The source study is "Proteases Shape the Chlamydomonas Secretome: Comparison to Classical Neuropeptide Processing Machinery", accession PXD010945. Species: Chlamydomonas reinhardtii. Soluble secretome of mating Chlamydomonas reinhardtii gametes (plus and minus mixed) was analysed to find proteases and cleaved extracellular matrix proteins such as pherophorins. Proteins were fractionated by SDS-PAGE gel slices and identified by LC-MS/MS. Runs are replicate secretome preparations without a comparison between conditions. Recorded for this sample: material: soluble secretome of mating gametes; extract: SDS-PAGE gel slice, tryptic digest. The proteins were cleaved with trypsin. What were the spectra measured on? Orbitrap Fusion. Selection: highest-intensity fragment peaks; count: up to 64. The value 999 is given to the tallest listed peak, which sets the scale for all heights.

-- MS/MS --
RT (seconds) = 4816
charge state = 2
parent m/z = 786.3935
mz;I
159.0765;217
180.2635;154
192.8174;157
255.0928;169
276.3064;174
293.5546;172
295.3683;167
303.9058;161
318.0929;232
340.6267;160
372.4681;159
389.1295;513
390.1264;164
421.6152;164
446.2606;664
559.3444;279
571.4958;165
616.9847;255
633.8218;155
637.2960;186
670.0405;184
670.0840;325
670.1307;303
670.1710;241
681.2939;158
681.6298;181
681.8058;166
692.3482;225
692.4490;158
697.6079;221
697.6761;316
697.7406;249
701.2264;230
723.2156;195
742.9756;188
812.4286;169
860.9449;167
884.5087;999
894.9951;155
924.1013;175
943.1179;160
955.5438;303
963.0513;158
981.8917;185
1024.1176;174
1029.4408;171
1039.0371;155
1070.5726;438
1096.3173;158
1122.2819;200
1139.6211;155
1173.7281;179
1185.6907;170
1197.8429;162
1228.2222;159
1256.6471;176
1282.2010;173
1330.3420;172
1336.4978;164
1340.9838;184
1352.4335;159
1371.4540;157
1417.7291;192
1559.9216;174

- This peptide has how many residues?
  Peptide length = 15 residues.

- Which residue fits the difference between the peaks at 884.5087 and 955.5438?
  The residue matching the gap of 71.0351 is alanine (A), residue mass 71.0371.

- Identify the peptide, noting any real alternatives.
  1. ASDDIDAPLDLPTTK (confidence 0.99)

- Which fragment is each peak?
  446.2606 -> y4+ | 559.3444 -> y5+ | 884.5087 -> y8+ | 955.5438 -> y9+ | 1070.5726 -> y10+ | 159.0765 -> b2+ | 389.1295 -> b4+ | 318.0929 -> internal SDD

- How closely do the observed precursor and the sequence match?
  The theoretical m/z is 786.3936, which gives an error of -0.1 ppm.

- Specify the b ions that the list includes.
  b2 and b4.